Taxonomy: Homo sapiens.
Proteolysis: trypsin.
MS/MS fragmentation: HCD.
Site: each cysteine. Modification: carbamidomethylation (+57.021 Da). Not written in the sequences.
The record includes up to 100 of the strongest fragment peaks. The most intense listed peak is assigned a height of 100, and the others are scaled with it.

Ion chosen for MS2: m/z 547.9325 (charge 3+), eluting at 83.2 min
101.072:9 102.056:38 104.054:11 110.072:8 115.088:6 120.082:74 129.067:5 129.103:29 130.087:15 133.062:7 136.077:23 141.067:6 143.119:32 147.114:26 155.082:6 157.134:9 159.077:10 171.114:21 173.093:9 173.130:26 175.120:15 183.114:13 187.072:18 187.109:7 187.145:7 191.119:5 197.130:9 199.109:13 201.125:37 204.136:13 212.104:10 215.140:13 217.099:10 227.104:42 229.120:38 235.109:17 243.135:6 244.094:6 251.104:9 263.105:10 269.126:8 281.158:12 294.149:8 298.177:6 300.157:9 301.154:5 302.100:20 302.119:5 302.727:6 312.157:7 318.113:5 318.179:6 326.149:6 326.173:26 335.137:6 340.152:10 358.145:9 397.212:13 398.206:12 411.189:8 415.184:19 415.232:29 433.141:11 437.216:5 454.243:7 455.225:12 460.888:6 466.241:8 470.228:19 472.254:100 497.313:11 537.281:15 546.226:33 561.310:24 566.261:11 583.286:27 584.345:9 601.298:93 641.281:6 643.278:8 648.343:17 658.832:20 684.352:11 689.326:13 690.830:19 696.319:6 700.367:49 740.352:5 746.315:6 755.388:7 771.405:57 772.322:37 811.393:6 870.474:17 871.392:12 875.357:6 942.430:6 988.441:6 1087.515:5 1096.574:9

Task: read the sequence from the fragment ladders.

With m/z 547.9325 and charge 3+, the precursor has a neutral mass of 1640.776 Da.

y ladder, starting at 19.018 for water plus a proton, read from the C-terminus:
y1 147.114: +128.096 = K
y2 204.136: +57.022 = G
y3 318.179: +114.043 = N
y4 415.232: +97.053 = P
y5 472.254: +57.022 = G
y6 601.298: +129.044 = E
y7 700.367: +99.069 = V
y8 771.405: +71.038 = A
y9 870.474: +99.069 = V
y11 1096.574: +226.100 = a gap (could be E + P, in either order)
Going from the last y ion to the whole peptide (MH+): 545.21 = an unread stretch

Take a proton (1.007) as the start and read the b series from the N-terminus:
b2 229.120: +228.113 = a gap (could be D + L/I, or E + V, or M + P, in either order)
b3 300.157: +71.037 = A
b4 415.184: +115.027 = D
b5 546.226: +131.042 = M
b6 643.278: +97.052 = P
b7 772.322: +129.044 = E
b8 871.392: +99.070 = V
b9 942.430: +71.038 = A

Result: <228.113>ADMPEVAVEGPNGK, incomplete where a mass is shown.

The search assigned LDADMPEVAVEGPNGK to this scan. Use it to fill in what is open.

Gap 228.113 -> LD (228.111)
The peptide's calculated mass is 1640.772 Da.

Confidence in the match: 99%
Assignments: immonium E = 102.056, immonium M = 104.054, y1-H2O = 129.103, y1-NH3 = 130.087, int(VA-CO) = 143.119, y1 = 147.114, int(GP) = 155.082, int(DA-CO) = 159.077, int(VA) = 171.114, int(DA) = 187.072, y2-NH3 = 187.109, int(PE-CO) = 199.109, a2 = 201.125, y2 = 204.136, int(PN) = 212.104, int(PE) = 227.104, b2 = 229.120, int(GPN) = 269.126, b3 = 300.157, y6²⁺ = 301.154, int(DAD) = 302.100, int(ADM) = 318.113, y3 = 318.179, int(GPNG) = 326.149, int(PEV) = 326.173, int(MPE) = 358.145, int(PEVA) = 397.212, y4-NH3 = 398.206, b4 = 415.184, y4 = 415.232, int(DADM) = 433.141, y5-NH3 = 455.225, y5 = 472.254, b5 = 546.226, y6-H2O = 583.286, y6 = 601.298, b6 = 643.278, y7 = 700.367, y8 = 771.405, b7 = 772.322, y9 = 870.474, b8 = 871.392, b9 = 942.430, y11 = 1096.574